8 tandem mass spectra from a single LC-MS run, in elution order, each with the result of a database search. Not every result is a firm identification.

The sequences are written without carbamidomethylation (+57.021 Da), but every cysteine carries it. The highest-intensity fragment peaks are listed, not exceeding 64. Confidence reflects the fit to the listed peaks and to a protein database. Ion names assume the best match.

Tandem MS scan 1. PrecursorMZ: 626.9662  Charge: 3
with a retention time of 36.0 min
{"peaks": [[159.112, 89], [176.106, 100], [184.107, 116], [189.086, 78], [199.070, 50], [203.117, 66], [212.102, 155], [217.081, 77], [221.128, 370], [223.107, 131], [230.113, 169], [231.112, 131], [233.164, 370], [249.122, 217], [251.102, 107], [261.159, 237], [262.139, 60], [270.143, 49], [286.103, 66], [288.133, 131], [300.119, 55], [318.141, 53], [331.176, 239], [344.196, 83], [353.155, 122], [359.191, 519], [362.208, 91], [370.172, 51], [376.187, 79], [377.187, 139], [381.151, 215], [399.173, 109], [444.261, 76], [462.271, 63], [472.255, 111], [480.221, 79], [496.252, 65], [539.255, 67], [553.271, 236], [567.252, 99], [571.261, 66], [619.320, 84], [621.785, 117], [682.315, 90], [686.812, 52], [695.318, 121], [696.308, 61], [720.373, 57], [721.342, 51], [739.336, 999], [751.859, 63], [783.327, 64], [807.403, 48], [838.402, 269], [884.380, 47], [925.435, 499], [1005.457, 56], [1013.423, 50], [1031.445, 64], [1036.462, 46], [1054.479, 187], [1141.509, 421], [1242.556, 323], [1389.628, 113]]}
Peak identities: y2 +DK at 262.139; y3 +P at 359.191; y4 +H at 496.252; y5 +G at 553.271; y6 +E at 682.315; y7 +G at 739.336; y7++ at 370.172; y8 +V at 838.402; y9 +S at 925.435; y10 +E at 1054.479; y11 +S at 1141.509; y11++ at 571.261; y12 +T at 1242.556; y12++ at 621.785; y13 +F at 1389.628; y13++ at 695.318; y14++ +L at 751.859; b3 +AGT at 230.113; y10-H2O at 1036.462; b3-H2O at 212.102; b5-H2O at 472.255; b6-H2O at 619.320; b7-H2O at 720.373; b8-H2O at 807.403; internal-TS at 189.086; internal-SE-H2O at 199.070; internal-SE at 217.081; internal-TF-CO at 221.128; internal-TF-H2O at 231.112; internal-FL-CO at 233.164; internal-TF at 249.122; internal-FL at 261.159; internal-TFL-H2O at 344.196; internal-TFL at 362.208; internal-GEGH at 381.151
ID: AGTFLFTSESVGEGHPDK
Confidence: confident, 99%
Precursor error: -1.5 ppm
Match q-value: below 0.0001
Source protein: S-adenosylmethionine synthase 1 (SAM1, P10659)
Species: Saccharomyces cerevisiae
Precursor neutral mass: 1877.877 Da

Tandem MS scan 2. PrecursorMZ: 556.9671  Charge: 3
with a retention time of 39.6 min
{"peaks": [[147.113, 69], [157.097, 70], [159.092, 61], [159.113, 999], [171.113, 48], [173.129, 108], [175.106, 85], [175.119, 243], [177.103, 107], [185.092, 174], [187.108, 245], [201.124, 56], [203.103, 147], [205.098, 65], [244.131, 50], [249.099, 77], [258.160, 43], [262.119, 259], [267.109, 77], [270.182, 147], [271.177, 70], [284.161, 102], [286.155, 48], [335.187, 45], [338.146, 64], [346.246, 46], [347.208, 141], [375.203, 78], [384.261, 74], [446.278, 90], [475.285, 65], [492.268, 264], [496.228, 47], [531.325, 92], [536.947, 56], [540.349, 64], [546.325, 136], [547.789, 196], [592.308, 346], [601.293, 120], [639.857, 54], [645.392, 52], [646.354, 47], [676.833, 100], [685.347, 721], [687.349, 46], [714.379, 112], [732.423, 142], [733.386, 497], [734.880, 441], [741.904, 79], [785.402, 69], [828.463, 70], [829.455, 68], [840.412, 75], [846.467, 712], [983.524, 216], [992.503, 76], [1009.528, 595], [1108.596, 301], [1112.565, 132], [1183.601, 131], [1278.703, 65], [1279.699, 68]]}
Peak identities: y1 +K at 147.113; y3 +AK at 346.246; y4 +E at 475.285; y5 +A at 546.325; y6 +V at 645.392; y7 +S at 732.423; y8 +N at 846.467; y9 +Y at 1009.528; y10 +V at 1108.596; y12 +GL at 1278.703; y12++ at 639.857; y14++ +GF at 741.904; b2 +SV at 187.108; b3 +G at 244.131; y8-H2O at 828.463; y9-NH3 at 992.503; y14-NH3++ at 733.386; a2 at 159.113; internal-VG at 157.097; internal-GL at 171.113; internal-GF-CO at 177.103; internal-GF at 205.098; internal-GFG at 262.119; internal-GLV at 270.182; internal-GFGL at 375.203; y12 isotope at 1279.699
ID: SVGFGLVYNSVAEAKK
Confidence: probable, 90%
Precursor error: -5.3 ppm
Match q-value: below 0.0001
Source protein: Small ribosomal subunit protein eS24A (RPS24A, P0CX31)
Species: Saccharomyces cerevisiae
Precursor neutral mass: 1667.879 Da

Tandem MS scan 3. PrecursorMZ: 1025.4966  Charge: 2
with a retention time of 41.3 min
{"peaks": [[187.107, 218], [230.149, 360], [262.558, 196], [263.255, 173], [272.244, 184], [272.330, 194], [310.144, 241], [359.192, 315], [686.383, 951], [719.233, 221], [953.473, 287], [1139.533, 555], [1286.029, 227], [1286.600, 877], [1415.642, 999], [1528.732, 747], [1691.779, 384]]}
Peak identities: y8 at 953.473; y10 +DA at 1139.533; y11 +F at 1286.600; y12 +E at 1415.642; y13 +L at 1528.732; y14 +Y at 1691.779; b2 +TK at 230.149; b3 +E at 359.192
ID: TKEYLEFDATFVESNTR
Confidence: probable, 90%
Precursor error: +4.7 ppm
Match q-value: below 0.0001
Source protein: Suppressor protein STM1 (STM1, P39015)
Species: Saccharomyces cerevisiae
Precursor neutral mass: 2048.979 Da

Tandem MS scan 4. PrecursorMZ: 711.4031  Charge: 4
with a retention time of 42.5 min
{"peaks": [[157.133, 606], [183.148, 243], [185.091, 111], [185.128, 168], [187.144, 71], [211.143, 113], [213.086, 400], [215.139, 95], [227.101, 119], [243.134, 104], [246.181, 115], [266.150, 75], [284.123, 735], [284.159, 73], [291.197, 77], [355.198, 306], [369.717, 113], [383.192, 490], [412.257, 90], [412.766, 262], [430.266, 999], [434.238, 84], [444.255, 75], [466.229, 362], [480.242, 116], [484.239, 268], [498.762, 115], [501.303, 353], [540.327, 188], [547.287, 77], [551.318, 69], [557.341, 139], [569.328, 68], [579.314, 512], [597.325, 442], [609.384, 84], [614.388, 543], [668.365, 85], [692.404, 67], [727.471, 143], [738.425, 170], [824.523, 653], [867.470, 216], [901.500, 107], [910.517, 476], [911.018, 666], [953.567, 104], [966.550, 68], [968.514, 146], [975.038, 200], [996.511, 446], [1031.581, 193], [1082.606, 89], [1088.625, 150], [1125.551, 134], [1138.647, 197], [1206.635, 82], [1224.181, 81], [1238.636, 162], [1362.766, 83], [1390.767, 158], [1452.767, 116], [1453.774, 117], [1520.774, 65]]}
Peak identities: y2 +VK at 246.181; y4 +PS at 430.266; y5 +A at 501.303; y6 +L at 614.388; y7 +I at 727.471; y8 +P at 824.523; y8++ at 412.766; y9 +E at 953.567; y10 +E at 1082.606; y4-H2O at 412.257; y11-H2O++ at 597.325; y26-NH3++ at 1362.766; b6-NH3 at 551.318; internal-PSV-H2O at 266.150; internal-PDA at 284.123; internal-PSV at 284.159; internal-EPK at 355.198; internal-PDAV at 383.192; internal-EPKE at 484.239
ID: TGPKALPDAVTIIEPKEEEPILAPSVK
Confidence: probable, 90%
Precursor error: +3.3 ppm
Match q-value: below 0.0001
Source protein: Small ribosomal subunit protein uS3 (RPS3, P05750)
Species: Saccharomyces cerevisiae
Precursor neutral mass: 2841.583 Da

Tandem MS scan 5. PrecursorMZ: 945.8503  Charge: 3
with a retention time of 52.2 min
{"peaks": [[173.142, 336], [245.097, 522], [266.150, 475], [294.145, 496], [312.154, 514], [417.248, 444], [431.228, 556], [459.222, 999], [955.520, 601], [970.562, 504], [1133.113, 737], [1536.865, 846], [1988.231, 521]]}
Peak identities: y4 at 417.248; y9 at 955.520; y14 at 1536.865; b3 +[-17.0265]-QTV at 312.154; b4 +F at 459.222; b3-H2O at 294.145; a4 at 431.228; internal-PM[+15.9949] at 245.097
ID: [-17.0265]-QTVFLPM[+15.9949]VGLVDPDKLKPNDLVGVNK
Confidence: possible, 60%
Precursor neutral mass: 2834.529 Da

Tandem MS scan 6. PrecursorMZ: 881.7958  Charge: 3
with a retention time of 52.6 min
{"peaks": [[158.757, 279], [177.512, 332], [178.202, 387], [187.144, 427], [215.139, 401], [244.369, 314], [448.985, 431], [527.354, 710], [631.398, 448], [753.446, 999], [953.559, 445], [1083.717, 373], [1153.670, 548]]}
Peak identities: y5 at 527.354; y7 +PE at 753.446; y9 +SL at 953.559; y11 +SL at 1153.670; internal-IT-CO at 187.144; internal-IT at 215.139
ID: ADQPFITQNTNPYSLSLPEPLGLK
Confidence: possible, 60%
Precursor neutral mass: 2642.366 Da

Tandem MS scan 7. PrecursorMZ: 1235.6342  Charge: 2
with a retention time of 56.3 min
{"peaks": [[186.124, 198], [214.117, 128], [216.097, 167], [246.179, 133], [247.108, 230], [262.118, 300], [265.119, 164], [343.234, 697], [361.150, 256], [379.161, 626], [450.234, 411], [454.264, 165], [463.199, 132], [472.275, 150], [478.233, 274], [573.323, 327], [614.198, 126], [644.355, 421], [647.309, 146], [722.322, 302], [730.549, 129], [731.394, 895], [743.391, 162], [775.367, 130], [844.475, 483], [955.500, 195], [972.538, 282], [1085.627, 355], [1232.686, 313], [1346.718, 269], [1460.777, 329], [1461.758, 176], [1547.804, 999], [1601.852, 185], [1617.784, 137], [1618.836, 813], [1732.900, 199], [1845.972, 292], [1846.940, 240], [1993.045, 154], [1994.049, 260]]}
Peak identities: y2 +VK at 246.179; y3 +P at 343.234; y4 +E at 472.275; y5 +T at 573.323; y6 +A at 644.355; y7 +S at 731.394; y8 +L at 844.475; y9 +Q at 972.538; y10 +L at 1085.627; y11 +F at 1232.686; y12 +N at 1346.718; y13 +N at 1460.777; y14 +S at 1547.804; y15 +A at 1618.836; y17 +NL at 1845.972; y18 +F at 1993.045; b2 +YT at 265.119; b3 +N at 379.161; b4 +V at 478.233; y4-H2O at 454.264; y9-NH3 at 955.500; b2-H2O at 247.108; b3-H2O at 361.150; b6-NH3 at 722.322; a4 at 450.234; internal-NV-CO at 186.124; internal-NV at 214.117; internal-TN at 216.097; internal-FN at 262.118; y18 isotope at 1994.049
ID: YTNVFNLASNNFLQLSATEPVK
Confidence: confident, 99%
Precursor error: -0.1 ppm
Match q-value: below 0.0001
Source protein: Serine palmitoyltransferase 1 (LCB1, P25045)
Species: Saccharomyces cerevisiae
Precursor neutral mass: 2469.254 Da

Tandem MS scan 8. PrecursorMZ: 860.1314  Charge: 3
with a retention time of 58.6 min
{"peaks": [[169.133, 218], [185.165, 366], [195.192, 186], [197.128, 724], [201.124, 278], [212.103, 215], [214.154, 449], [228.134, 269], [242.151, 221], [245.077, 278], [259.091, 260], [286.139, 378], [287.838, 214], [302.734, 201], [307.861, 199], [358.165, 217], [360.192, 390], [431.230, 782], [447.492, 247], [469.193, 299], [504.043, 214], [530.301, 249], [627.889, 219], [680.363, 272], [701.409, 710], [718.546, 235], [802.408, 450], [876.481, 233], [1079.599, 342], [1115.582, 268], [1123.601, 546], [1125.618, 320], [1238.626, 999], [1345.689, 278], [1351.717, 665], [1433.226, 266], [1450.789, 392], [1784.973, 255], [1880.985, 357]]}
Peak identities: y9 at 1123.601; y10 +D at 1238.626; y11 +L at 1351.717; y12 +V at 1450.789; y16 at 1880.985; b2 +QI at 242.151; b4-NH3 at 469.193; b6-H2O at 680.363; b8-H2O at 876.481; a2 at 214.154; internal-PVY at 360.192; internal-PVYA at 431.230
ID: QIEDLVPVYAVLDYTNSEIIKR
Confidence: probable, 90%
Precursor error: +1.3 ppm
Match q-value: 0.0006
Source protein: Acetolactate synthase small subunit, mitochondrial (ILV6, P25605)
Species: Saccharomyces cerevisiae
Precursor neutral mass: 2577.372 Da

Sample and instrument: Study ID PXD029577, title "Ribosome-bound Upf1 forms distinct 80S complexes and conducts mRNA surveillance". The biological source of the sample is Saccharomyces cerevisiae. The sample: method: Orbitrap Fusion Lumos, C-terminal FLAG tag dataset. The protease used was trypsin.